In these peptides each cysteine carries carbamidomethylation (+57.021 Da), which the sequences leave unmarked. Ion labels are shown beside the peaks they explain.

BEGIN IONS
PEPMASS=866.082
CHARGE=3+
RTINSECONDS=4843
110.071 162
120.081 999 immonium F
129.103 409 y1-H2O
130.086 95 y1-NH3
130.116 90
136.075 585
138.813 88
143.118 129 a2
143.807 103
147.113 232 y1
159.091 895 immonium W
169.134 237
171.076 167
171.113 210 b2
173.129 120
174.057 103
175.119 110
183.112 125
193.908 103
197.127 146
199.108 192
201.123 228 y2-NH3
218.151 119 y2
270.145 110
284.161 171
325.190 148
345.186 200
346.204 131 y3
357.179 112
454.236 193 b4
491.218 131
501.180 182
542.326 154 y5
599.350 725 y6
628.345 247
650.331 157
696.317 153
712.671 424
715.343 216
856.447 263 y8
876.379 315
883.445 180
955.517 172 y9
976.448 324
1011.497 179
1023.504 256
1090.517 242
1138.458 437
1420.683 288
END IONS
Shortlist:
* VAWPPPPEDQDFDFVEQGPVQAK, highly likely, 90%
PTMs: none; Elemental formula: C120H170N28O37; Calculated monoisotopic mass: 2595.2282 Da; Matched intensity: 42%; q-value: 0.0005; From protein: Transcription initiation factor TFIID subunit 12 isoform X1 (725594, A0A7M7IH39); Residues: 87-109; Protein's organism: Apis mellifera

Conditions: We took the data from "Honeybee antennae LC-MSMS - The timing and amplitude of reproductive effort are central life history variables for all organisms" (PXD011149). Sample: Apis mellifera. The protein sample was treated with trypsin for digestion. Recorded on Q Exactive.